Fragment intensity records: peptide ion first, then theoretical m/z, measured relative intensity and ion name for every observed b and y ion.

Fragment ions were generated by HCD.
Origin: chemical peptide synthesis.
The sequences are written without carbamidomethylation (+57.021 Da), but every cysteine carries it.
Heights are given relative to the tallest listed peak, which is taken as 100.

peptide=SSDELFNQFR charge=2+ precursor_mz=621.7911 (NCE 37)
175.071 | 14 [b2]
175.119 | 31 [y1]
290.098 | 21 [b3]
322.187 | 13 [y2]
419.141 | 12 [b4]
450.246 | 12 [y3]
532.225 | 1 [b5]
564.289 | 47 [y4]
711.357 | 100 [y5]
824.441 | 44 [y6]
953.484 | 17 [y7]
1068.511 | 16 [y8]
1155.543 | 1 [y9]

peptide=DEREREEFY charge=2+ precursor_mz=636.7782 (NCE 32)
182.081 | 9 [y1]
245.077 | 1 [b2]
329.150 | 6 [y2]
343.664 | 3 [b5^2]
401.178 | 2 [b3]
408.186 | 4 [b6^2]
472.707 | 14 [b7^2]
514.743 | 11 [y7^2]
530.221 | 2 [b4]
546.241 | 5 [b8^2]
579.265 | 100 [y8^2]
743.336 | 4 [y5]
872.378 | 4 [y6]

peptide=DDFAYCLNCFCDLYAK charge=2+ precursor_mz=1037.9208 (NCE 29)
147.113 | 14 [y1]
218.150 | 35 [y2]
231.061 | 13 [b2]
378.130 | 100 [b3]
381.213 | 36 [y3]
449.167 | 82 [b4]
494.297 | 17 [y4]
609.324 | 16 [y5]
612.230 | 21 [b5]
732.309 | 10 [y11^2]
769.355 | 31 [y6]
772.261 | 11 [b6]
813.841 | 6 [y12^2]
885.345 | 4 [b7]
916.423 | 32 [y7]
999.388 | 1 [b8]
1076.454 | 47 [y8]
1159.418 | 2 [b9]
1190.497 | 97 [y9]
1303.581 | 59 [y10]
1463.612 | 79 [y11]
1626.675 | 35 [y12]
1697.712 | 6 [y13]

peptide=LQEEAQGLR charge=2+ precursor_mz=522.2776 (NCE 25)
175.119 | 4 [y1]
242.150 | 54 [b2]
288.203 | 1 [y2]
345.224 | 12 [y3]
371.193 | 9 [b3]
465.736 | 14 [y8^2]
473.283 | 8 [y4]
500.235 | 3 [b4]
544.320 | 15 [y5]
571.272 | 2 [b5]
673.363 | 20 [y6]
699.331 | 1 [b6]
802.405 | 100 [y7]
930.464 | 4 [y8]

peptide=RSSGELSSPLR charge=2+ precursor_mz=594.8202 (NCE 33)
175.119 | 100 [y1]
244.140 | 3 [b2]
315.664 | 3 [b6^2]
331.172 | 2 [b3]
385.256 | 10 [y3]
388.194 | 2 [b4]
472.288 | 6 [y4]
517.237 | 25 [b5]
559.320 | 7 [y5]
630.321 | 10 [b6]
672.404 | 26 [y6]
717.353 | 11 [b7]
801.446 | 2 [y7]
804.385 | 45 [b8]
858.468 | 7 [y8]
945.500 | 13 [y9]
1014.521 | 33 [b10]
1032.532 | 36 [y10]

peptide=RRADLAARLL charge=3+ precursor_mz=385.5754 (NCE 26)
132.102 | 4 [y1]
245.186 | 1 [y2]
250.140 | 100 [b4^2]
272.184 | 1 [y5^2]
306.682 | 3 [b5^2]
342.201 | 5 [b6^2]
377.720 | 3 [b7^2]
386.240 | 68 [y7^2]
401.287 | 2 [y3]
472.324 | 18 [y4]
543.361 | 23 [y5]
656.445 | 46 [y6]
842.509 | 2 [y8]

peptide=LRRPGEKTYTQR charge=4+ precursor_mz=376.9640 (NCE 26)
175.119 | 14 [y1]
213.650 | 14 [b3^2]
303.178 | 43 [y2]
313.523 | 21 [b8^3]
355.209 | 7 [b6^2]
367.877 | 14 [b9^3]
404.225 | 100 [y3]
419.256 | 86 [b7^2]
567.289 | 21 [y4]